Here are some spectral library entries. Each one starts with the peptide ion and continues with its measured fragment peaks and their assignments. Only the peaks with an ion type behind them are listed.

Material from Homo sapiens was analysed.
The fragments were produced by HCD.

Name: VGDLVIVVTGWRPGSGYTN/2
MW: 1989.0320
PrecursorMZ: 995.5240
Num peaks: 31
185.165 5 internal LV-28
199.144 4 internal VV
213.160 24 internal LV
234.108 4 y2
272.124 43 b3
286.139 24 internal GDL
312.229 11 internal VIV
326.244 12 internal LVI
357.214 39 a4
385.208 78 b4
425.312 5 internal LVIV
456.282 19 a5
466.266 10 b5-18
484.277 61 b5
569.365 13 a6
597.358 46 b6
678.279 6 y7-17
695.298 47 y7
696.431 26 b7
851.407 29 y8
1037.476 32 y9
1077.483 22 y10-17
1094.503 75 y10
1195.549 91 y11
1277.590 23 y12-17
1294.620 99 y12
1376.653 21 y13-17
1393.691 100 y13
1489.745 21 y14-17
1506.769 95 y14
1605.830 21 y15
Probability correct: 99%

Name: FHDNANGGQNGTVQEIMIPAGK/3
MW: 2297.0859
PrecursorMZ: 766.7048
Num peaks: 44
101.071 6 Imm-Q
120.081 2 Imm-F
129.102 3 y1-18
186.125 2 y2-18
204.134 14 y2
226.120 4 internal PAG
228.134 2 internal VQ
258.108 6 internal QE
275.172 5 y3
285.135 11 b2
354.214 4 y4-18
371.193 5 internal QEI
372.225 100 y4
374.178 2 internal EIM
400.159 3 b3
484.768 2 y9-18^2
485.315 10 y5
502.234 3 internal QEIM
556.731 2 b11^2
557.243 2 a5
585.240 5 b5
598.251 7 b12-18^2
598.745 3 b12-17^2
607.256 2 b12^2
616.349 10 y6
647.778 2 b13-18^2
699.285 6 b6
729.437 11 y7
739.277 2 b7-17
776.828 7 b15-17^2
785.338 8 b15^2
796.315 2 b8-17
813.329 8 b8
832.869 2 b16-18^2
858.486 11 y8
941.380 7 b9
969.502 6 y9-17
986.538 14 y9
1055.423 3 b10
1085.592 6 y10
1195.478 5 b12-18
1196.483 6 b12-17
1213.504 2 b12
1312.559 2 b13
Probability correct: 99%